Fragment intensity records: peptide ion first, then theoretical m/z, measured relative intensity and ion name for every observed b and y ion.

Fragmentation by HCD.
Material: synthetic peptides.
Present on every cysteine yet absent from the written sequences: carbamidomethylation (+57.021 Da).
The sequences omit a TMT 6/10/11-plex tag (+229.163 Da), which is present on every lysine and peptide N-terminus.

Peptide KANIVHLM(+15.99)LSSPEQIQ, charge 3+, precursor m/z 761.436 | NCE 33
147.0764; 100 y1
260.1605; 45 y2
294.2177; 1 b1²⁺
386.7577; 2 b3²⁺
388.2191; 2 y3
443.2997; 6 b4²⁺
492.8340; 18 b5²⁺
561.3634; 52 b6²⁺
587.4281; 6 b1
614.3144; 6 y5
617.9055; 41 b7²⁺
658.4652; 2 b2
691.4232; 40 b8²⁺
747.9651; 28 b9²⁺
772.5081; 4 b3
791.4812; 20 b10²⁺
834.9972; 23 b11²⁺
885.5922; 8 b4
948.0449; 18 b13²⁺
984.6606; 18 b5
1012.0742; 18 b14²⁺
1121.7195; 7 b6
1234.8036; 3 b7

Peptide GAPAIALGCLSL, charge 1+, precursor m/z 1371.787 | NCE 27
287.1917; 5 b1
358.2288; 48 b2
455.2816; 3 b3
526.3187; 30 b4
639.4027; 91 b5
662.3542; 5 y6
710.4398; 91 b6
733.3913; 7 y7
823.5239; 100 b7
846.4753; 4 y8
880.5453; 31 b8
1014.5652; 41 y10
1040.5760; 51 b9
1085.6023; 8 y11
1153.6600; 71 b10
1240.6921; 52 b11

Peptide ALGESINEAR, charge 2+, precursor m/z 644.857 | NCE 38
175.1190; 61 y1
246.1561; 100 y2
301.2073; 56 b1
375.1987; 4 y3
414.2914; 20 b2
471.3128; 9 b3
489.2416; 4 y4
600.3555; 23 b4
602.3256; 3 y5
687.3875; 32 b5
689.3577; 13 y6
800.4716; 9 b6
875.4218; 12 y8
914.5145; 9 b7
988.5058; 11 y9
1043.5570; 8 b8
1114.5941; 4 b9

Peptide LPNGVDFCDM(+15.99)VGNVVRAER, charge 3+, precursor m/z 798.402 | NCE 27
175.1190; 35 y1
343.2543; 100 b1
375.1987; 6 y3
573.8060; 53 y10²⁺
710.4398; 6 b5
784.8690; 53 y13²⁺
825.4668; 35 b6
1025.9753; 41 y18²⁺
1110.0430; 12 b18²⁺
1247.5928; 12 b9

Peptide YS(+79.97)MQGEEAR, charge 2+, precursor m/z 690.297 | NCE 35
175.1190; 69 y1
246.1561; 100 y2
375.1987; 19 y3
393.2336; 30 b1
504.2412; 4 y4
560.2319; 3 b2
561.2627; 17 y5
689.3213; 22 y6
819.3309; 7 b4
820.3618; 33 y7
876.3524; 4 b5
1005.3950; 6 b6
1134.4376; 7 b7

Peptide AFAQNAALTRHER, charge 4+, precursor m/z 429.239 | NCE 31
175.1190; 29 y1
299.1644; 1 y4²⁺
301.2073; 37 b1
304.1616; 3 y2
349.6883; 9 y5²⁺
406.2303; 33 y6²⁺
441.2205; 8 y3
441.7488; 63 y7²⁺
448.2757; 100 b2
477.2674; 48 y8²⁺
519.3129; 63 b3
534.2889; 86 y9²⁺
598.3182; 10 y10²⁺
647.3714; 25 b4
698.3693; 1 y5
761.4144; 5 b5

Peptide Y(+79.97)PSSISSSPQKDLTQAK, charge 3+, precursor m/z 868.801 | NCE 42
376.2757; 46 y1
447.3128; 29 y2
473.1999; 100 b1
570.2526; 3 b2
575.3714; 18 y3
631.3976; 6 y7²⁺
657.2847; 5 b3
676.4191; 20 y4
743.9533; 20 y9²⁺
744.3167; 8 b4
787.4693; 5 y10²⁺
789.5032; 23 y5
830.9854; 3 y11²⁺
850.9366; 3 b11²⁺
857.4008; 6 b5
874.5013; 8 y12²⁺
904.5301; 14 y6
908.4501; 11 b12²⁺
931.0434; 3 y13²⁺
974.5594; 3 y14²⁺
1066.6018; 9 y16²⁺
1261.7880; 2 y7
1486.8993; 5 y9